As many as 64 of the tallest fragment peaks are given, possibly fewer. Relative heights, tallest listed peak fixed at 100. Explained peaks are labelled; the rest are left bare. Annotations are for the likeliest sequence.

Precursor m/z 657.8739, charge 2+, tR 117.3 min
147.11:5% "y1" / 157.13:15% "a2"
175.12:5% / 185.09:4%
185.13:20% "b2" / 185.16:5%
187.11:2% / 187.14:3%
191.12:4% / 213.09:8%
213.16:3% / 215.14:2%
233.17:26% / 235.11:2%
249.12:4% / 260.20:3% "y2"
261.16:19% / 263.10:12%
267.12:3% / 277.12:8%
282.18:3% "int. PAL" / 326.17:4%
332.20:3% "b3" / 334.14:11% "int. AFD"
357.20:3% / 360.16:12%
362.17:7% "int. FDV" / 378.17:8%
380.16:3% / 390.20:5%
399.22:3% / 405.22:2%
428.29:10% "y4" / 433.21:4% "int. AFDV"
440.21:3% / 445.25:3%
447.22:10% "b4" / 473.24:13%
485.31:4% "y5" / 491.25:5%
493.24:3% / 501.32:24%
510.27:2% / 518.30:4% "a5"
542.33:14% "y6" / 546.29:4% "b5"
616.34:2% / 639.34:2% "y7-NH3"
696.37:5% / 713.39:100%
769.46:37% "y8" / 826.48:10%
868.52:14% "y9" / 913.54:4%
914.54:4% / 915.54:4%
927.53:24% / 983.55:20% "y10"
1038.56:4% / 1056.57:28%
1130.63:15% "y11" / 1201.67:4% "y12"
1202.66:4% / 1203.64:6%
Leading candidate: LAFDVINGGPALK
Certainty: 99%
Other candidates: n/a
Modifications: none | Chemical formula: C61H99N15O17 | Precursor mass error: -0.8 ppm | Matched intensity: 34% | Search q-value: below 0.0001 | Protein: DUF1343 domain-containing protein (B9G79_17535, A0A1Z3NCQ0) | Position in protein: 351-363 | Neutral mass: 1313.733 Da | Stretches of unproven order: I6-N7, P10-A11
Probable co-eluting peptide: IFETIPDINVR/2 at m/z 658.86, with y1 175.12, b2 261.16, b3 390.20, b4 491.25, y4 501.32, y5 616.34, y6 713.39, y7 826.48, y8 927.53, y9 1056.57, y10 1203.64

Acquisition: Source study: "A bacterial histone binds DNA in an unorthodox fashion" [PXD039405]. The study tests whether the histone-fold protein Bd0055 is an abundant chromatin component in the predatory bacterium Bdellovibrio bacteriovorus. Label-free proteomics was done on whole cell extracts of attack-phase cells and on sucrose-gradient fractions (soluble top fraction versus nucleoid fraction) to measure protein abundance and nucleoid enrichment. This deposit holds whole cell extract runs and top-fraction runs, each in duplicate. Recorded for this sample: organism: Bdellovibrio bacteriovorus; material: cells; extract: whole cell extract; method: Q Exactive, HCD, 120 min gradient. Proteins were subjected to digestion with trypsin. Fragmented by HCD.